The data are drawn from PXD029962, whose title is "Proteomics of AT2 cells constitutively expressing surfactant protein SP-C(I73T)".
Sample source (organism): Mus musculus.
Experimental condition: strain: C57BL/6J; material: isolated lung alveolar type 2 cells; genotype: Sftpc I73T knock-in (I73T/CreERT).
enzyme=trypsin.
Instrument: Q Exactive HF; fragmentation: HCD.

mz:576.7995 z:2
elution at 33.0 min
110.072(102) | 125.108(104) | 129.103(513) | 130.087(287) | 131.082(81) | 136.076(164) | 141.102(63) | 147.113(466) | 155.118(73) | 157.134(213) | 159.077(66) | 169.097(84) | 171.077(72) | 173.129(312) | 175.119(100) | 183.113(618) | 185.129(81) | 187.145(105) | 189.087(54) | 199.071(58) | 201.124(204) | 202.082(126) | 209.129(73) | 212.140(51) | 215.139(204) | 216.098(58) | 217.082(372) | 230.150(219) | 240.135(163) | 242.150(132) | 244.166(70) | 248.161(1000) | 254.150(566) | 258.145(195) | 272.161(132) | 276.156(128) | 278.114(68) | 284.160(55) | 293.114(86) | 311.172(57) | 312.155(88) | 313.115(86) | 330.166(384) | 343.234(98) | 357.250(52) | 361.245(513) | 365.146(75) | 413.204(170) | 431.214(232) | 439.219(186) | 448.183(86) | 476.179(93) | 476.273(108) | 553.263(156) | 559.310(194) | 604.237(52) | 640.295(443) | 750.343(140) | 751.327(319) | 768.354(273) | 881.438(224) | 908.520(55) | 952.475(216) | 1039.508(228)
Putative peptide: LSALQSNYEK
Est. probability: 0.99
Modifications: none
Matched intensity: 57%
Bonds covered: 9 of 9
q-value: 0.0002
From protein: Early endosome antigen 1 (Eea1, Q8BL66)
Residues: 1014-1023
Peaks accounted for:
- 129.103: y1-H2O
- 130.087: y1-NH3
- 131.082: internal SA-CO
- 136.076: immonium Y
- 147.113: y1
- 157.134: internal AL-CO
- 159.077: internal SA
- 173.129: a2
- 183.113: b2-H2O
- 185.129: internal AL
- 201.124: b2
- 202.082: internal SN
- 216.098: internal QS
- 242.150: internal LQ
- 244.166: a3
- 254.150: b3-H2O
- 258.145: y2-H2O
- 272.161: b3
- 276.156: y2
- 278.114: internal NY
- 293.114: internal YE
- 365.146: internal SNY
- 439.219: y3
- 553.263: y4
- 640.295: y5
- 750.343: y6-H2O
- 751.327: y6-NH3
- 768.354: y6
- 881.438: y7
- 952.475: y8
- 1039.508: y9